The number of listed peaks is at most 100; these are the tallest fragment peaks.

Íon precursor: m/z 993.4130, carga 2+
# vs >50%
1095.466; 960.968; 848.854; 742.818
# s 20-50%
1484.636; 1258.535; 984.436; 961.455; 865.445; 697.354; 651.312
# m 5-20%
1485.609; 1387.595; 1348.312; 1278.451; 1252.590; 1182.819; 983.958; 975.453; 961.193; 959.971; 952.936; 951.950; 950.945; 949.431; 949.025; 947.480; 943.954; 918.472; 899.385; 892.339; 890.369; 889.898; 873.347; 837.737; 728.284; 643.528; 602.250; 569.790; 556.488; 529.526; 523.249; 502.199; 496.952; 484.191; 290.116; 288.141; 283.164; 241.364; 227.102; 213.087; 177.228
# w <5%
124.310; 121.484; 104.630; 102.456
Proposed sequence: MGTPDPEYPDDYSQGGTR
Confidence: 0.90
Calculated monoisotopic mass: 1984.8109 Da | Share of listed intensity explained: 44% | Backbone bonds with an ion: 6 of 17 | Order not shown by the fragments: M1-G2, P4-D5, P9-R18
Interpreted peaks:
* 213.087 = internal PD
* 227.102 = internal PE
* 290.116 = b(3)
* 484.191 = b(5)-H2O
* 502.199 = b(5)
* 602.250 = internal PDPEY
* 728.284 = b(7)
* 742.818 = y(13)²⁺
* 848.854 = y(15)²⁺
* 873.347 = b(8)-H2O
* 890.369 = y(16)-H2O²⁺
* 899.385 = y(16)²⁺
* 1095.466 = y(10)
* 1258.535 = y(11)
* 1387.595 = y(12)
* 1484.636 = y(13)

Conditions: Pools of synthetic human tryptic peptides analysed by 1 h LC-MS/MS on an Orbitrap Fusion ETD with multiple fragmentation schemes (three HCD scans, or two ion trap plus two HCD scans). Acquired with HCD fragmentation. These are synthetic peptides, not a digest.